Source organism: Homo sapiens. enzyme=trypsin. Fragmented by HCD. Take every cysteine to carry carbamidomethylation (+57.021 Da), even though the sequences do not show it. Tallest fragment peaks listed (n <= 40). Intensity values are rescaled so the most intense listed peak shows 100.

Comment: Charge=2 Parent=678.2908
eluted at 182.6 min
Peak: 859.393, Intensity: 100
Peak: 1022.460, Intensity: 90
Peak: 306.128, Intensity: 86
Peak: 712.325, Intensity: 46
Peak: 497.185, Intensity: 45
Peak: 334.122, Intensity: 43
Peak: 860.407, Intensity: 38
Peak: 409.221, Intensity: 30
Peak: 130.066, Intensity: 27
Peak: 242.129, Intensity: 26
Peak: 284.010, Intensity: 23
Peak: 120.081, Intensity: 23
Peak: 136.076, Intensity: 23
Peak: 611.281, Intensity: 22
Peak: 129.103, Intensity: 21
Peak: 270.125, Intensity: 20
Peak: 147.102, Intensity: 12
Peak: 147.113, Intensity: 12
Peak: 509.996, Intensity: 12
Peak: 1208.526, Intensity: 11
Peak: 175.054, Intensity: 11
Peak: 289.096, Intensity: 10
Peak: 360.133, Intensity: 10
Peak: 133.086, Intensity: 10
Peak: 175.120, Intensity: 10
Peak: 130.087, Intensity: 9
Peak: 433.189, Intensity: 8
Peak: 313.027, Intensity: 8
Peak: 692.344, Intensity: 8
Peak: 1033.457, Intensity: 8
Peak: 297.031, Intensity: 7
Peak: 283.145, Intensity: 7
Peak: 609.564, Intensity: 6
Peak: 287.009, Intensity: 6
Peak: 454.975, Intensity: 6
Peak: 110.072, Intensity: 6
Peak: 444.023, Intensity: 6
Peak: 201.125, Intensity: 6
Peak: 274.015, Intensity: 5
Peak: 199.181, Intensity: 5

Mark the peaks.
175.120: y1 +R
409.221: y3 +FS
611.281: y5 +SD
712.325: y6 +T
859.393: y7 +F
1022.460: y8 +Y
1208.526: y9 +W
334.122: b2 +M[Oxidation]W
497.185: b3 +Y
270.125: b2-64
433.189: b3-64
306.128: a2
120.081: F immonium
136.076: Y immonium

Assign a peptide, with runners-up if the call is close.
M[Oxidation]WYFTSDFSR [high]

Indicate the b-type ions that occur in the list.
b2 and b3.

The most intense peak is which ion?
Ion: y7. m/z: 859.393. Corresponds to the last 7 residues (FTSDFSR), charge 1+.

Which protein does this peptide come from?
Trimethyllysine dioxygenase, mitochondrial (TMLHE, Q9NVH6), residues 220 to 229.

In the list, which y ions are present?
y1, y3, y5, y6, y7, y8 and y9.